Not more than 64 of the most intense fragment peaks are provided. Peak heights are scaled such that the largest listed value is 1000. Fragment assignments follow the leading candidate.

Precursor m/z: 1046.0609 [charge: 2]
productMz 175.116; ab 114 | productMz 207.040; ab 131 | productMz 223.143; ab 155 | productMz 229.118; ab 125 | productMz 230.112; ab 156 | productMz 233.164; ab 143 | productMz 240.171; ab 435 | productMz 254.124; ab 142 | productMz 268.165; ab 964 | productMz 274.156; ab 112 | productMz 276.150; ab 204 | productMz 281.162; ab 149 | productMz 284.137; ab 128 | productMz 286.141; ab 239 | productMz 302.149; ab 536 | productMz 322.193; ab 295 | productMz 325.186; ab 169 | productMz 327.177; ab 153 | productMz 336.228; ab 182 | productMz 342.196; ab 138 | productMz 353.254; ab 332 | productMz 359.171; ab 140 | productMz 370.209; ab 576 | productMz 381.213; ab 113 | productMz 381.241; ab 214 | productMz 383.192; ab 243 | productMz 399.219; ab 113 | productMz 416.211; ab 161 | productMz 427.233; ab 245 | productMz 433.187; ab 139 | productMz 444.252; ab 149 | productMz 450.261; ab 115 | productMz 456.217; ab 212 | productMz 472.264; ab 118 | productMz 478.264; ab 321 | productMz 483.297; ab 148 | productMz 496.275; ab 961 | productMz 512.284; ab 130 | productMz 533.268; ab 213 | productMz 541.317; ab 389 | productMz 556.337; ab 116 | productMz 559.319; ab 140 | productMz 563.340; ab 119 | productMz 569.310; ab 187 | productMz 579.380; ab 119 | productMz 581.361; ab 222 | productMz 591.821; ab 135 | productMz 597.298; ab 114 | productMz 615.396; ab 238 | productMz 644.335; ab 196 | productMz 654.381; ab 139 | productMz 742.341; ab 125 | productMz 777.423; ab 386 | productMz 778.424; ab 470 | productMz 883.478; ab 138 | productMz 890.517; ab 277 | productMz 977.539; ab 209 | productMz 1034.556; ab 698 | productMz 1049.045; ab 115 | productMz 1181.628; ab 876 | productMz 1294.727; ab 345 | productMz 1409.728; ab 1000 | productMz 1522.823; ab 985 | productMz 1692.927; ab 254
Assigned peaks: y1 = 175.116 | y2 = 322.193 | y7 = 777.423 | y8 = 890.517 | y9 = 977.539 | y10 = 1034.556 | y11 = 1181.628 | y12 = 1294.727 | y13 = 1409.728 | y14 = 1522.823 | y16 = 1692.927 | b3 = 302.149 | b5 = 456.217 | b6 = 569.310 | y4-NH3 = 533.268 | b3-H2O = 284.137 | a3 = 274.156 | internal PGI = 268.165 | internal PGIID = 496.275 | internal PFPGI = 512.284
Proposed peptide: GPFPGIIDLFGSIGGLVEFR (confidence 99%)
PTMs: none; Theoretical neutral mass: 2090.1201 Da; Precursor mass error: -6.1 ppm; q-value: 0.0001; Residues the ladder does not order: G1-F3, G14-E18

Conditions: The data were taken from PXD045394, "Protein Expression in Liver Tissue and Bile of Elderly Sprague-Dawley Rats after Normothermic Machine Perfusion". The material is from Rattus norvegicus. Experimental condition: strain: Sprague-Dawley; material: liver tissue. Peptides were produced with trypsin as the protease. MS/MS acquired on impact II.